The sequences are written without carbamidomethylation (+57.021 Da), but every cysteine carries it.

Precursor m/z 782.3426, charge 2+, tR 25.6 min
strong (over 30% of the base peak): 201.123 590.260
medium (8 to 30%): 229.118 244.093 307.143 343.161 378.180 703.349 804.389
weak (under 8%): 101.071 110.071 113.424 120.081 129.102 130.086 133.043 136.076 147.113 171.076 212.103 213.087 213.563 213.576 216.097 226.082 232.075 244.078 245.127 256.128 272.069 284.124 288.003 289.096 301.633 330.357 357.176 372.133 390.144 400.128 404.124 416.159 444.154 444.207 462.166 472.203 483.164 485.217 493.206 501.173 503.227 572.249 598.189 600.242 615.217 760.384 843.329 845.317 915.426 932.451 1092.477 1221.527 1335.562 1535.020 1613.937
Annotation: {"y1 +K": 147.113, "y2 +C": 307.143, "y3 +A": 378.180, "y4 +D": 493.206, "y5 +P": 590.260, "y6 +I": 703.349, "y7 +T": 804.389, "y8 +Q": 932.451, "y9 +C": 1092.477, "y10 +E": 1221.527, "y11 +N": 1335.562, "b2 +DI": 229.118, "b3 +N": 343.161, "b4 +E": 472.203, "y1-H2O": 129.102, "y1-NH3": 130.086, "y5-H2O": 572.249, "y8-NH3": 915.426, "b7-H2O": 843.329, "a2": 201.123, "a4": 444.207, "int(PD)": 213.087, "int(NE-CO)": 216.097, "int(NE-H2O)": 226.082, "int(AC)": 232.075, "int(NE)": 244.093, "int(PDA)": 284.124, "int(CQ)": 289.096, "int(INE)": 357.176, "int(CQT-H2O)": 372.133, "int(CQT)": 390.144, "int(NEC)": 404.124, "int(PDAC)": 444.154, "int(CQTI)": 503.227, "imm. Q": 101.071, "imm. C(cam)": 133.043}
ID: DINECQTIPDACK
Match probability: 0.99
Modified residues: only the fixed ones | Elemental formula: C62H102N18O25S2 | Theoretical neutral mass: 1562.6705 Da | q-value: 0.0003 | Protein: EGF-containing fibulin-like extracellular matrix protein 2 isoform X2 (efemp2.L, A0A8J1MVQ8) | Residues: 47-59 | Stretches of unproven order: D1-I2

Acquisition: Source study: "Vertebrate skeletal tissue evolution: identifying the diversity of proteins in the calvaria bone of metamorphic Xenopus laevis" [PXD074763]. Sample species: Xenopus laevis. Recorded for this sample: material: calvaria bone (frontoparietal); time: stage NF60 (metamorphic tadpole). Digestion was done with trypsin. Instrument: Q Exactive HF-X (fragmentation by HCD).